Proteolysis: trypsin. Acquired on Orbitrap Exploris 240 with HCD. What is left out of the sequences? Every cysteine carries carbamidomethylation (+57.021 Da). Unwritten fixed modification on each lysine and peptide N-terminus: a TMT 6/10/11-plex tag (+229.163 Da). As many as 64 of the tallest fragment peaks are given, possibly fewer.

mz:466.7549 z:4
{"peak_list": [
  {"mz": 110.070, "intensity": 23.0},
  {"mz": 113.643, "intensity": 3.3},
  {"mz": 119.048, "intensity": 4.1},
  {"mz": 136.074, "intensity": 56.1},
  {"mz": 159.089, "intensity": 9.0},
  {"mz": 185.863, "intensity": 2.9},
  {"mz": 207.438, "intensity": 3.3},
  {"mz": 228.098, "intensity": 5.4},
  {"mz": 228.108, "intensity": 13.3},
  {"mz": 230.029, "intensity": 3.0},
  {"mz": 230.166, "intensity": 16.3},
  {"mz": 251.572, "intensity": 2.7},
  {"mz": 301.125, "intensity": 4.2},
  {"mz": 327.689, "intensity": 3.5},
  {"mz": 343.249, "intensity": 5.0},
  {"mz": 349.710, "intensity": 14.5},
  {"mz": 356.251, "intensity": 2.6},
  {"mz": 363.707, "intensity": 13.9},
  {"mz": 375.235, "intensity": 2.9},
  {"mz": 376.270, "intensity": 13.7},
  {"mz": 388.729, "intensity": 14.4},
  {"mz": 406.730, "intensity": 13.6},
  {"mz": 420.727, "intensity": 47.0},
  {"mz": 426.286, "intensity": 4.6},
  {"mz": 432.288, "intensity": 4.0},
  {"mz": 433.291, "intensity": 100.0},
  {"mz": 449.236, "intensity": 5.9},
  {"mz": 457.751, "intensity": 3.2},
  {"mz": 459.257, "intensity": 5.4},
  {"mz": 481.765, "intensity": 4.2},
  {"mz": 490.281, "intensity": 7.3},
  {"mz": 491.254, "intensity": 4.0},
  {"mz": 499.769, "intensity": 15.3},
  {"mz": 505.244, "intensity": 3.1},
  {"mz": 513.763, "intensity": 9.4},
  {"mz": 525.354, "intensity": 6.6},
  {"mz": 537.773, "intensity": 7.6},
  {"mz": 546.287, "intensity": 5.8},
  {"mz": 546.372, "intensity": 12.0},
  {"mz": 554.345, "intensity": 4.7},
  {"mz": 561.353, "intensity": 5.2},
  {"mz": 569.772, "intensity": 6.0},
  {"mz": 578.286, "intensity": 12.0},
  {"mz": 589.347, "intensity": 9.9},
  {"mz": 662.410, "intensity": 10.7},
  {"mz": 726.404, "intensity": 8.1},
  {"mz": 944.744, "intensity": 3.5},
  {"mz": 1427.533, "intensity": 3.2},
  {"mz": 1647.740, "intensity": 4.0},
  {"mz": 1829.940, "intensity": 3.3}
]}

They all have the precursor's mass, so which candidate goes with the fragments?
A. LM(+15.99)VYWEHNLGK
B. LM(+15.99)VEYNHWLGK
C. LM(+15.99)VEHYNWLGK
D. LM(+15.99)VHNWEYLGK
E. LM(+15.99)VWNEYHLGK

Answer: D
Series b and y, matched ions: 6 for A, 6 for B, 6 for C, 11 for D and 6 for E.

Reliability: secure
Ion assignments: y2 433.291, imm(Y) 136.074, b5++ 420.727, imm(H) 110.070, whole tag 230.166, b4++ 363.707, y1 376.270, y3 546.372, b7++ 578.286, b4-CH4SO 662.410, b3 589.347, b6++ 513.763, imm(W) 159.089, b4 726.404, b2 490.281, b3-CH4SO 525.354, b7-NH3++ 569.772, a3 561.353, b1 343.249, b2-CH4SO 426.286, internal-NW 301.125